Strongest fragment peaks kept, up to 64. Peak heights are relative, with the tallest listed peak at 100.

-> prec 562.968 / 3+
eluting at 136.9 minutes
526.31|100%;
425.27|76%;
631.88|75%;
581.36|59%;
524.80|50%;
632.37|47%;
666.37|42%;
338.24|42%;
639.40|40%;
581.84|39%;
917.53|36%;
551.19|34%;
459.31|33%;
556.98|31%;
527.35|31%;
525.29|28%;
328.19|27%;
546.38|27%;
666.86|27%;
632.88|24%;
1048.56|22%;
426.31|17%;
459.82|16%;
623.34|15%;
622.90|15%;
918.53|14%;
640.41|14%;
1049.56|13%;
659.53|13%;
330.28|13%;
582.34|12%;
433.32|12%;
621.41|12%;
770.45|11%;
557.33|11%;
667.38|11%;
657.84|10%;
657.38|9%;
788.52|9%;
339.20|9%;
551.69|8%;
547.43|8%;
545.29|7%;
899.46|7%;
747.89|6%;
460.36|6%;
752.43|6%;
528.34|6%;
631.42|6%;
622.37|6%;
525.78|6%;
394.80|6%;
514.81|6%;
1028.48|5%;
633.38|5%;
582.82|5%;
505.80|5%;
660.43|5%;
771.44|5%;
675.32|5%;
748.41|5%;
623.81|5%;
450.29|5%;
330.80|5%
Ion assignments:
338.24: y2 +YR
425.27: y3 +S
526.31: y4 +T
639.40: y5 +L
770.45: y6 +M
899.46: y7 +E
1028.48: y8 +E
514.81: y8 2+
433.32: b1 +(itraq8)-Q
546.38: b2 +L
659.53: b3 +L
330.28: b3 2+
788.52: b4 +E
917.53: b5 +E
459.31: b5 2+
1048.56: b6 +M
524.80: b6 2+
581.36: b7 2+ +L
631.88: b8 2+ +T
675.32: b9 2+ +S
621.41: y5-H2O
752.43: y6-H2O
505.80: y8-H2O 2+
622.90: b8-H2O 2+
666.37: b9-H2O 2+
747.89: b10-H2O 2+
631.42: a3
556.98: parent-H2O 3+
426.31: y3 isotope
527.35: y4 isotope
547.43: b2 isotope
640.41: y5 isotope
660.43: b3 isotope
918.53: b5 isotope
1049.56: b6 isotope
Putative peptide: (itraq8)-QLLEEMLTSYR
Estimated confidence: 99%
Monoisotopic mass: 1685.8965 Da | Share of listed intensity explained: 68% | Bond coverage: 9 of 10 | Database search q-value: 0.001 | Source protein: protein-serine/threonine phosphatase (Ppm1b, A0A0G2K7Q5) | Species: Rattus norvegicus

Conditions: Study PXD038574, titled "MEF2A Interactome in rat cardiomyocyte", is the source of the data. Species of origin: Rattus norvegicus. Experimental condition: strain: Sprague Dawley; material: primary neonatal cardiomyocytes; treatment: anti-Flag immunoprecipitation; medium: DMEM/F12 with 10% fetal bovine serum; mixed conditions: 3 Flag-MEF2A transfected and 3 non-transfected control IPs. The digestion used trypsin. Acquisition: CID on Orbitrap Fusion. Fragment m/z values are accurate only to about 0.5.